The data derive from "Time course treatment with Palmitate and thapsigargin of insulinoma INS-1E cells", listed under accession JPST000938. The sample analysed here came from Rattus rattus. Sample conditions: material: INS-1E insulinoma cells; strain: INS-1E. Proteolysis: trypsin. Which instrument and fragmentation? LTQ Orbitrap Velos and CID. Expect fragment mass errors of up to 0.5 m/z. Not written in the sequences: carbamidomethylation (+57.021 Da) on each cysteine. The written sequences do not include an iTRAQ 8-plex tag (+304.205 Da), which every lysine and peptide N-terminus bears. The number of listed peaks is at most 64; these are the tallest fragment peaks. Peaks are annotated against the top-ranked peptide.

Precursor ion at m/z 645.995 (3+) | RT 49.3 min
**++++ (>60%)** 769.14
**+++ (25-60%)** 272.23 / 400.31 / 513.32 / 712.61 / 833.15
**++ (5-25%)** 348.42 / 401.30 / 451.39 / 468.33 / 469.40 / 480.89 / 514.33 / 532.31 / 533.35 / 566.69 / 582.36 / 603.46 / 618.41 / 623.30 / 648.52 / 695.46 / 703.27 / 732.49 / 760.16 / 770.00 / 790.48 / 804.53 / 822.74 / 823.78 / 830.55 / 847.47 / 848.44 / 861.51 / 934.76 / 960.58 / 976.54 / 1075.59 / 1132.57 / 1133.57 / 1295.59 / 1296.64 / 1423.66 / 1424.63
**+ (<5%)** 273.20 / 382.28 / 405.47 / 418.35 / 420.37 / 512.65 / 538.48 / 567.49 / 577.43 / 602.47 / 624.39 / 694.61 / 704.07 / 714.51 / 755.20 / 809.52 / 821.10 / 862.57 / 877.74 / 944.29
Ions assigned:
* 769.14 = b10++
* 400.31 = y3+
* 712.61 = b9++
* 513.32 = y4+
* 272.23 = y2+
* 833.15 = b11++
* 1132.57 = b7+
* 468.33 = b1+
* 847.47 = b4+
* 1133.57 = b7+ isotope
* 648.52 = b8++
* 960.58 = b5+
* 760.16 = b10-H2O++
* 1075.59 = b6+
* 514.33 = y4+ isotope
* 566.69 = b7++
* 401.30 = y3+ isotope
* 861.51 = y7+
* 1423.66 = b9+
* 1295.59 = b8+
* 732.49 = b3+
* 804.53 = y6+
* 848.44 = b4+ isotope
* 976.54 = y8+
* 1296.64 = b8+ isotope
* 1424.63 = b9+ isotope
* 538.48 = b6++
* 714.51 = b3-H2O+
* 862.57 = y7+ isotope
* 382.28 = y3-H2O+
Best candidate: YYTDLN(+0.98)GYQIQPR (prob. 99%)
Modifications: deamidation on N6; Calculated mass: 1934.9681 Da; Backbone bonds with an ion: 10 of 12; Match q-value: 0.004; Protein match: Alpha-mannosidase 2 (Man2a1, P28494); Residues: 893-905; Order not shown by the fragments: Y2-T3, P12-R13